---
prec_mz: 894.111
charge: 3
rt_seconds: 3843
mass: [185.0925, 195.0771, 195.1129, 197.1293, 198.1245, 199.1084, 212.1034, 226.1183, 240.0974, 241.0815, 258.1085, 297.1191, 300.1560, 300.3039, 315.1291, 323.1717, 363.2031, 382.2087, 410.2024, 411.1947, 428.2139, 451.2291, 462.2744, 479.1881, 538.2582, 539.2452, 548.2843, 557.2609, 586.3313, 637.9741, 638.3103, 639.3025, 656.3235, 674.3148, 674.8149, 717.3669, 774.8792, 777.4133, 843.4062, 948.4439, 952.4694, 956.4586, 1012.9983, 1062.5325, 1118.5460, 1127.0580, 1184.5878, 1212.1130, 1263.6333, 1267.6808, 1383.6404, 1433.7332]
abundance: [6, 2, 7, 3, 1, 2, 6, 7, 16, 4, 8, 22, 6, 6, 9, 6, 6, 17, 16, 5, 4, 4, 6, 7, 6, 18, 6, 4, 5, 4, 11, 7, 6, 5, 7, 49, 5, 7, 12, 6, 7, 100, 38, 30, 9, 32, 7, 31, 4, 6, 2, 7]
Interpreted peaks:
240.0974: b2-H2O
241.0815: b2-NH3
258.1085: b2
297.1191: b3-H2O
300.1560: int(GLE)
315.1291: b3
410.2024: b4-H2O
428.2139: b4
479.1881: int(PEHD)
539.2452: b5-H2O
557.2609: b5
638.3103: b6-H2O
639.3025: b6-NH3
656.3235: b6
717.3669: y11++
774.8792: y12++
843.4062: y13++
952.4694: y7
956.4586: y15++
1012.9983: y16++
1062.5325: y17++
1118.5460: y18-NH3++
1127.0580: y18++
1212.1130: y20++
1433.7332: y11
Sequence: EQGLEVLPEHDPIRDQSWYVNR
Chance of being right: 90%
Modified residues: none; Monoisotopic mass: 2679.3041 Da; Bonds covered: 10 of 21; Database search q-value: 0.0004; Precursor neutral mass: 2679.311 Da

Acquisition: The sample was prepared from Mus musculus. Conditions of this sample: material: nuclear extract; extract: GFP-trap immunoprecipitate. Proteins were subjected to digestion with trypsin. Fragmentation by HCD; spectra measured on Q Exactive HF-X.